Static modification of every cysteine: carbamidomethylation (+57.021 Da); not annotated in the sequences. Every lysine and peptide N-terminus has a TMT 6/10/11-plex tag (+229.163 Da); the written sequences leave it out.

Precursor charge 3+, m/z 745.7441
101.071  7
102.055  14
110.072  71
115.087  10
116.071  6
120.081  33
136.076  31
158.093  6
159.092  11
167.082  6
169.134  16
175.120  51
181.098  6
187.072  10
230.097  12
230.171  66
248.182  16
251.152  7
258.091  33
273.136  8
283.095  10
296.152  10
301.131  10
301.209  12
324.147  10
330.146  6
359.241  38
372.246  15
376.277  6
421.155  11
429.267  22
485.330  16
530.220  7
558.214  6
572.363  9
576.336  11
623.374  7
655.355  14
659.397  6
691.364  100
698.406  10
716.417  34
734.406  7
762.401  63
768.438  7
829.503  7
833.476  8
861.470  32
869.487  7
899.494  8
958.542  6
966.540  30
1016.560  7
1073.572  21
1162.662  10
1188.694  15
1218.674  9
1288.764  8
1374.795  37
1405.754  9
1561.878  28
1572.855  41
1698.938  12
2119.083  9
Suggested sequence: AAISSGIEDPVPTLHLTER
ID confidence: firm, 99%
Alternatives: none
Mods: only the fixed ones
Formula: C95[13C]4H164N25[15N]O32
Calculated mass: 2234.2110 Da
Precursor mass error: -0.2 ppm
Matched intensity: 35%
Bonds covered: 14 of 18
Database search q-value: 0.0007
Precursor neutral mass: 2234.210 Da
Peaks accounted for: 102.055 is E immonium, 110.072 is H immonium, 158.093 is y_1-NH3, 175.120 is y_1, 230.171 is intact tag, 301.209 is b_1, 372.246 is b_2, 485.330 is b_3, 572.363 is b_4, 655.355 is y_5, 659.397 is b_5, 698.406 is b_6-H2O, 716.417 is b_6, 768.438 is y_6, 829.503 is b_7, 869.487 is y_7, 958.542 is b_8, 966.540 is y_8, 1073.572 is b_9, 1162.662 is y_10

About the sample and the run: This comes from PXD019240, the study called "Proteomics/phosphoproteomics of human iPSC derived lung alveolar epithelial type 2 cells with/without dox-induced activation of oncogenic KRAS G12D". The sample was obtained from Homo sapiens. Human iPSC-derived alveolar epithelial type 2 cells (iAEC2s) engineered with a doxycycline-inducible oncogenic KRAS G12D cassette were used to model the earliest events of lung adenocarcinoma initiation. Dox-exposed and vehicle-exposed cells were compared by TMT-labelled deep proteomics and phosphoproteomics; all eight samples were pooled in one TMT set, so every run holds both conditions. Conditions of this sample: strain: iPSC line with NKX2-1 GFP and SFTPC tdTomato reporters; material: iPSC-derived alveolar epithelial type 2 cells; genotype: doxycycline-inducible KRAS G12D in AAVS1; extract: whole proteome; tmt mix: doxycycline vs vehicle. The digesting enzyme was trypsin. Spectra were acquired on Q Exactive HF-X. Fragment peaks have been charge-reduced to 1+ wherever their charge could be determined.